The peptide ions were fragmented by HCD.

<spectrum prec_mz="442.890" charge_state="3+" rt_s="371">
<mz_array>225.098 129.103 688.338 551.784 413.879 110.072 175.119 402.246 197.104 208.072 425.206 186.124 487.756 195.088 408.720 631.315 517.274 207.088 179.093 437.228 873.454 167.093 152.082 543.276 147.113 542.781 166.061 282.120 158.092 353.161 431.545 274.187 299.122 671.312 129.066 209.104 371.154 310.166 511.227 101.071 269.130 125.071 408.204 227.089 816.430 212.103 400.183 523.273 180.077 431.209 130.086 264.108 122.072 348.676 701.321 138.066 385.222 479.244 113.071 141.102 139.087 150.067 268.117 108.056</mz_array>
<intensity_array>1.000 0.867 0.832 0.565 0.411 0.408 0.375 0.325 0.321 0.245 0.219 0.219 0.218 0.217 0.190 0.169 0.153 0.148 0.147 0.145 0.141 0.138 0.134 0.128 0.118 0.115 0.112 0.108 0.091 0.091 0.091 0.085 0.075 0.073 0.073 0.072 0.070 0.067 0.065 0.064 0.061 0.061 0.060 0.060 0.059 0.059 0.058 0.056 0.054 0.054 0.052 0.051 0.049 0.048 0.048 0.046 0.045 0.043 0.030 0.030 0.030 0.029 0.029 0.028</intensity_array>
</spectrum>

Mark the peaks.
ion	m/z
b2	225.098
y6	688.338
y11++	551.784
y12+++	413.879
immonium H	110.072
y1	175.119
y3	402.246
a2	197.104
internal GK	186.124
y9++	487.756
internal HG	195.088
y7++	408.720
y5	631.315
y4	517.274
b2-H2O	207.088
y8++	437.228
y8	873.454
internal HG-CO	167.093
y11-NH3++	543.276
y11-H2O++	542.781
b3	282.120
y1-NH3	158.092
b4	353.161
y2	274.187
y6-NH3	671.312
internal GA	129.066
b6	511.227
immonium Q	101.071
y7	816.430
y10++	523.273
b3-H2O	264.108
b8++	348.676
y3-NH3	385.222
y9-NH3++	479.244

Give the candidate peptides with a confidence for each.
* SHGATGKGNDQVR (confidence 99%)